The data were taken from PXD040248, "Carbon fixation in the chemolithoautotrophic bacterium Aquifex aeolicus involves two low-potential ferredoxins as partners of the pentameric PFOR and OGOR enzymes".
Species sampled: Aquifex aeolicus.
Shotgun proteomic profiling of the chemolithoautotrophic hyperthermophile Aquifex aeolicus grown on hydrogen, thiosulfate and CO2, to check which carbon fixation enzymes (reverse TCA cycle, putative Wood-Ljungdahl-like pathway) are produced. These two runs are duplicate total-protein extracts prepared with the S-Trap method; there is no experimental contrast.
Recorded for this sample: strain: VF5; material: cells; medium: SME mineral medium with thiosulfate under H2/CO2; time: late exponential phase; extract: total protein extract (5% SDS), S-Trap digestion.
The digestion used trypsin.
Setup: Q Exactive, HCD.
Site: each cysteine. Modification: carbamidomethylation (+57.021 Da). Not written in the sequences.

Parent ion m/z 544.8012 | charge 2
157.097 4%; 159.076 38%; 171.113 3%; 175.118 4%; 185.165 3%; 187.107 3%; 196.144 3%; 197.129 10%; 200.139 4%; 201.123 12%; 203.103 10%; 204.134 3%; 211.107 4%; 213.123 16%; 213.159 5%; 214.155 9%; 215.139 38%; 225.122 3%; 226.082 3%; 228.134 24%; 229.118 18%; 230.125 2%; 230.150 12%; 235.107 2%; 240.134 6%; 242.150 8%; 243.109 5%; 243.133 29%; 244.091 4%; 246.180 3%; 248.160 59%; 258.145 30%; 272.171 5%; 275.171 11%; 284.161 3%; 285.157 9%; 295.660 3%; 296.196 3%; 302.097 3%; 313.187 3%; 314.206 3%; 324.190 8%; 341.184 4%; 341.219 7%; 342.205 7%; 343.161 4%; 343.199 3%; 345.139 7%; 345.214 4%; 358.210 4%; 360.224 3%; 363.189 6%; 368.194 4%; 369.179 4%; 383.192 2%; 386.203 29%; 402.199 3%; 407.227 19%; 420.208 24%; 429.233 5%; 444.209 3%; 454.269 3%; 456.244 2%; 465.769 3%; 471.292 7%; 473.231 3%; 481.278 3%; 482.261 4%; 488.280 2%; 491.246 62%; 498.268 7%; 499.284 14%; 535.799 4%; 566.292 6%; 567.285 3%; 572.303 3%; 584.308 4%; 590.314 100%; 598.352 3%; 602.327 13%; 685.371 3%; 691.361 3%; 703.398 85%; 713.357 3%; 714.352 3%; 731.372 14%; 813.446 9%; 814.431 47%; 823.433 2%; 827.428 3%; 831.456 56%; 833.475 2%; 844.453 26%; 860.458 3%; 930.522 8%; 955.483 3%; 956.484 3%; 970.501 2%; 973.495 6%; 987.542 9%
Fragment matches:
| m/z | ion |
|---|---|
| 157.10 | internal GV |
| 159.08 | b(2) |
| 171.11 | internal VA |
| 185.17 | internal IV-28 |
| 200.14 | internal VQ-28 |
| 213.16 | internal IV |
| 214.16 | internal QI-28 |
| 228.13 | internal VQ |
| 230.15 | a(3) |
| 240.13 | b(3)-18 |
| 242.15 | internal QI |
| 244.09 | internal AGD |
| 248.16 | y(2) |
| 258.15 | b(3) |
| 285.16 | internal GVQ |
| 295.66 | y(6)^2 |
| 341.22 | internal VQI |
| 343.16 | internal VAGD |
| 343.20 | y(7)-18^2 |
| 345.14 | internal AGDT |
| 358.21 | a(4) |
| 363.19 | y(3) |
| 368.19 | b(4)-18 |
| 369.18 | b(4)-17 |
| 386.20 | b(4) |
| 402.20 | y(4)-18 |
| 407.23 | y(8)-18^2 |
| 420.21 | y(4) |
| 465.77 | y(9)^2 |
| 471.29 | a(5) |
| 473.23 | y(5)-18 |
| 481.28 | b(5)-18 |
| 482.26 | b(5)-17 |
| 491.25 | y(5) |
| 499.28 | b(5) |
| 535.80 | p-18^2 |
| 572.30 | y(6)-18 |
| 590.31 | y(6) |
| 598.35 | b(6) |
| 703.40 | y(7) |
| 813.45 | y(8)-18 |
| 814.43 | y(8)-17 |
| 823.43 | b(9)-18 |
| 831.46 | y(8) |
| 930.52 | y(9) |
| 987.54 | y(10) |
Best hit: TGVQIVAGDTK
Estimated probability: 0.99
Not ruled out: none found
Mods: none
Chemical formula: C46H81N13O17
Calculated mass: 1087.5873 Da
Precursor mass error: +0.5 ppm
Share of listed intensity explained: 69%
Cleavages seen: 9 of 10
From protein: Hydrogenase expression/formation protein (hypE, O67132)
Position in protein: 117-127
Observed mass: 1087.588 Da
Order not fixed by the main ion series: T10-K11